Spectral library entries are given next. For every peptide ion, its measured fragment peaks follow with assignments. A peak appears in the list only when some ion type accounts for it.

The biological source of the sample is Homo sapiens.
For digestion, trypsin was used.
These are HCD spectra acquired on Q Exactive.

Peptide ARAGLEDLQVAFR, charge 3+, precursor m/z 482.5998
[101.071, 10] Imm-Q / [102.055, 5] Imm-E / [120.081, 17] Imm-F / [143.118, 2] internal GL-28
[158.092, 5] y1-17 / [171.113, 2] internal GL / [175.119, 21] y1 / [191.117, 2] internal AF-28
[211.118, 3] b2-17 / [219.112, 2] internal AF / [227.065, 2] internal ED-18 / [228.144, 2] b2
[242.149, 4] internal LQ / [245.076, 2] internal ED / [305.160, 7] y2-17 / [322.187, 9] y2
[356.203, 4] b4 / [357.180, 4] b7(2+) / [376.198, 4] y3-17 / [393.223, 37] y3
[441.293, 5] a5 / [469.288, 15] b5 / [475.263, 5] y4-17 / [492.292, 54] y4
[570.336, 4] a6 / [598.330, 14] b6 / [603.325, 20] y5-17 / [620.350, 32] y5
[695.348, 4] b7-18 / [713.356, 100] b7 / [733.435, 3] y6 / [798.446, 2] a8
[826.441, 12] b8 / [848.458, 3] y7 / [926.506, 3] a9 / [954.501, 10] b9
Confidence in the match: 99%